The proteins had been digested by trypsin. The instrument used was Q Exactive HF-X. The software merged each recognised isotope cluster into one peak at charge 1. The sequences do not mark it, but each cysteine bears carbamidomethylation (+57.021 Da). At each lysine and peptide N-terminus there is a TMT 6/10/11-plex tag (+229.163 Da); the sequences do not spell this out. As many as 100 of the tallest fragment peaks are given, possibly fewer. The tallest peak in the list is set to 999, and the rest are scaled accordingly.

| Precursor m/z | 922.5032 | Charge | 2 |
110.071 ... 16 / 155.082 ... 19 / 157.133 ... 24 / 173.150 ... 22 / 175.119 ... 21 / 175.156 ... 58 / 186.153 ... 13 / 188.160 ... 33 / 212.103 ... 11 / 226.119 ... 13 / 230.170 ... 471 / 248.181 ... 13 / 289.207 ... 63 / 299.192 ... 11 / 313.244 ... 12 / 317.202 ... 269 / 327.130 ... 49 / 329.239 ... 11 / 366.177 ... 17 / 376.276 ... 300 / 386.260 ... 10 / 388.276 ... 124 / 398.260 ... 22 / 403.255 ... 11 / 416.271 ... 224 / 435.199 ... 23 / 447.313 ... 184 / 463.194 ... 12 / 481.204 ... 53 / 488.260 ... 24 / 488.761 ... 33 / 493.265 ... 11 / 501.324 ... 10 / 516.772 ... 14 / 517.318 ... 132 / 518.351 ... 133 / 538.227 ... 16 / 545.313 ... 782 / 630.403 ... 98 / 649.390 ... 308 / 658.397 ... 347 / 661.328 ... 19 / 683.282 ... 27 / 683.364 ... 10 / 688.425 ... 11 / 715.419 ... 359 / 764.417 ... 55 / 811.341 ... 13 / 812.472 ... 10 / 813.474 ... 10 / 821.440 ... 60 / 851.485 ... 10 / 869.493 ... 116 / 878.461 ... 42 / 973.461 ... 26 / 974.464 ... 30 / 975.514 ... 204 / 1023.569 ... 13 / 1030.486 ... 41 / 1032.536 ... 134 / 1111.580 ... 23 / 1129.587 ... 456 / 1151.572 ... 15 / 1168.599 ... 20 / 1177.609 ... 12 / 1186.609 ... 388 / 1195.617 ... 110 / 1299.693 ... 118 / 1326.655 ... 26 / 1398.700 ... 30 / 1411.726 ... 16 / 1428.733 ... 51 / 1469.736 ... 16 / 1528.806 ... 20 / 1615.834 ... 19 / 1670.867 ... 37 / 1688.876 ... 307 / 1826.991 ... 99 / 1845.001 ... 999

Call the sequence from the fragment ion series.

Precursor at m/z 922.5032 and 2+, hence neutral mass 1842.992 Da.

We read the y series from the C-terminus, starting from water plus a proton (19.018):
y1 376.276: +357.258 = K(+229.16)
y2 447.313: +71.037 = A
y3 518.351: +71.038 = A
y4 649.390: +131.039 = M
y5 764.417: +115.027 = D
y6 821.440: +57.023 = G
y7 878.461: +57.021 = G
y8 975.514: +97.053 = P
y9 1032.536: +57.022 = G
y10 1129.587: +97.051 = P
y11 1186.609: +57.022 = G
y12 1299.693: +113.084 = L/I
y13 1428.733: +129.040 = E
Subtract the last y ion from the whole peptide (MH+): 415.27 = perhaps S + V, after taking off the terminal +229.16 (order unknown)

b ions: N-terminus first, starting mass one proton (1.007):
b1 317.202: +316.195 = S with the terminal +229.16
b2 416.271: +99.069 = V
b3 545.313: +129.042 = E
b4 658.397: +113.084 = L/I
b5 715.419: +57.022 = G
b6 812.472: +97.053 = P
b7 869.493: +57.021 = G
b9 1023.569: +154.076 = perhaps G + P (order unknown)
b11 1195.617: +172.048 = perhaps D + G (order unknown)
b12 1326.655: +131.038 = M
Mass difference, last b ion to MH+ minus H2O: 499.33 = an unassigned stretch

The matched peptide is SVELGPGPGGDMAAK, calculated mass 1842.992 Da. The mass differences alone cannot distinguish L from I.

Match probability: 99%
Explained peaks: 155.082: internal GP, 212.103: internal GPG, 230.170: cleaved tag, 289.207: a1, 317.202: b1, 327.130: internal PGGD, 366.177: internal PGPGG, 376.276: y1, 388.276: a2, 398.260: b2-H2O, 416.271: b2, 447.313: y2, 481.204: internal PGPGGD, 488.260: y8^2+, 501.324: y3-NH3, 516.772: y9^2+, 517.318: a3, 518.351: y3, 545.313: b3, 630.403: a4, 649.390: y4, 658.397: b4, 715.419: b5, 764.417: y5, 812.472: b6, 813.474: b6 iso1, 821.440: y6, 851.485: b7-H2O, 869.493: b7, 878.461: y7, 975.514: y8, 1023.569: b9, 1032.536: y9, 1111.580: y10-H2O, 1129.587: y10, 1168.599: y11-H2O, 1177.609: b11-H2O, 1186.609: y11, 1195.617: b11, 1299.693: y12, 1326.655: b12, 1428.733: y13